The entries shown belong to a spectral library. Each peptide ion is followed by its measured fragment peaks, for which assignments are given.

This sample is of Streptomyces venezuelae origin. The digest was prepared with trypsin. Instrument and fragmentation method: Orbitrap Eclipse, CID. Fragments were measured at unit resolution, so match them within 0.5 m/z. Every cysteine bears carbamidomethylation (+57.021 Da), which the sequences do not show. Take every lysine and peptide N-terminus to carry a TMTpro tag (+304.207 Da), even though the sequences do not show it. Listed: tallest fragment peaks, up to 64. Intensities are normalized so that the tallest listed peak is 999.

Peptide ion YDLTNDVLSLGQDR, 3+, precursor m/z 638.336
290.11	45	y2
373.27	37	?
390.39	45	?
418.27	116	y3
444.50	38	y8 2+
451.40	75	?
452.40	83	?
458.15	46	?
468.05	39	?
469.05	44	?
475.31	815	y4
476.39	56	y4 M+1
490.19	47	?
509.35	49	?
513.85	217	b6 2+
525.15	38	?
533.83	65	?
541.02	37	?
547.34	96	?
549.29	101	?
554.69	76	?
558.94	50	y10 2+
563.35	811	b7 2+
564.47	43	?
567.20	56	?
574.30	181	?
581.53	55	?
585.85	36	?
588.33	156	y5
589.42	52	y5 M+1
594.04	39	?
595.41	94	?
602.39	46	?
603.69	86	?
610.51	140	?
619.33	67	?
620.16	936	b8 2+
621.45	55	?
626.54	132	?
629.38	140	?
630.15	59	?
648.47	58	?
652.36	39	?
653.72	48	?
654.52	343	b9-H2O 2+
663.34	149	b9 2+
675.44	372	y6
676.51	64	y6 M+1
688.22	36	?
696.48	51	b3
702.32	45	?
710.17	46	?
711.02	999	b10-H2O 2+
720.06	82	b10 2+
729.37	73	?
731.51	47	?
743.38	40	?
748.49	182	b11 2+
770.30	41	?
788.50	309	y7
789.38	74	y7 M+1
805.04	77	?
1026.62	132	b6
1307.74	92	b9-H2O
Confidence in the match: 99%

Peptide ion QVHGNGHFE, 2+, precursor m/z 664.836
285.15	20	?
295.20	16	y2
338.24	13	?
366.22	30	?
405.30	10	a1
420.71	18	?
432.22	85	y3
433.34	78	b1
449.34	33	?
454.18	17	?
489.29	56	y4
495.11	79	?
495.90	40	?
503.81	431	?
504.51	32	a2
509.18	78	?
513.24	63	?
514.28	11	?
517.81	787	b7 2+
518.64	16	?
532.41	144	b2
568.27	16	?
569.14	51	?
577.37	328	?
578.21	20	?
582.64	60	?
591.35	811	b8 2+
592.05	23	?
600.28	50	?
603.27	27	y5
605.12	56	?
605.83	24	?
625.36	32	?
641.51	66	a3
642.31	40	?
643.24	25	?
644.08	24	?
647.29	91	?
650.34	12	?
652.82	33	?
656.07	999	precursor-H2O 2+
657.37	14	?
669.42	88	b3
726.53	44	b4
797.42	103	y7
840.54	87	b5
896.52	48	y8
897.61	113	b6
1034.62	22	b7
1099.59	18	?
1155.74	15	?
1167.71	28	?
1168.66	67	?
1169.67	15	?
1172.63	77	?
1173.64	121	?
1174.64	32	?
Confidence in the match: 99%

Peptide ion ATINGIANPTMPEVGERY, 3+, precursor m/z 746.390
326.22	27	?
338.26	50	y2
381.41	68	?
414.98	35	?
425.35	42	y7 2+
437.86	228	b6 2+
451.34	21	?
464.53	29	?
473.47	189	b7 2+
512.36	29	?
521.60	30	?
524.26	124	y4
525.27	38	y4 M+1
530.49	71	?
578.99	27	b9 2+
580.98	58	?
590.07	244	y10 2+
591.03	23	?
620.44	210	b10-H2O 2+
621.05	161	?
623.35	75	y5
624.35	36	y5 M+1
629.61	175	b10 2+
647.00	157	y11 2+
673.52	28	?
677.39	32	?
680.66	56	?
682.62	83	y12 2+
686.18	999	b11-H2O 2+
694.91	112	b11 2+
695.54	100	?
702.56	39	?
704.51	25	b4
708.63	59	?
728.63	36	?
734.96	239	?
737.46	25	?
761.53	158	b5
762.53	36	b5 M+1
849.50	610	y7
850.48	240	y7 M+1
851.34	23	?
857.80	107	b14 2+
874.63	73	b6
875.57	31	b6 M+1
945.68	126	b7
946.61	49	b7 M+1
950.86	42	?
980.57	39	y8
981.60	25	y8 M+1
1059.71	151	b8
1060.72	72	b8 M+1
1061.90	27	?
1062.64	31	?
1081.61	32	y9
1160.65	40	y10-H2O
1178.67	160	y10
1179.65	92	y10 M+1
1275.75	22	?
1292.69	69	y11
1293.67	35	y11 M+1
1363.69	25	y12
1388.80	102	b11
1389.86	62	b11 M+1
Confidence in the match: 99%

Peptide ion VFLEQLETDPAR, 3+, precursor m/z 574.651
240.13	31	?
243.15	25	?
258.06	31	?
332.60	53	?
335.69	15	?
343.25	157	y3
344.44	28	?
371.19	38	?
392.37	63	?
397.22	326	b4 2+
401.19	69	y7 2+
404.37	29	b1
405.78	48	?
447.56	22	?
451.35	24	?
452.42	18	?
456.23	64	?
458.28	243	y4
461.28	418	b5 2+
465.33	126	y8 2+
475.36	35	?
482.35	15	?
495.10	17	?
503.95	34	?
509.27	18	?
517.16	50	?
517.90	999	b6 2+
521.12	31	?
529.85	50	y9 2+
550.54	15	?
551.40	94	b2
559.38	384	y5
560.46	42	y5 M+1
562.93	135	?
563.54	22	?
565.54	26	?
582.43	139	b7 2+
618.81	17	?
624.11	39	?
632.31	21	?
632.99	323	b8 2+
663.51	16	?
664.52	159	b3
665.54	28	b3 M+1
670.39	136	y6-H2O
681.48	66	?
688.37	552	y6
689.32	54	y6 M+1
690.39	68	b9 2+
691.09	17	?
736.09	19	?
738.96	24	b10 2+
765.57	23	?
774.40	27	?
783.51	61	?
793.55	158	b4
801.44	134	y7
802.46	26	y7 M+1
911.48	16	?
920.56	18	?
921.62	288	b5
922.68	32	b5 M+1
929.60	26	y8
1034.75	26	b6
Confidence in the match: 99%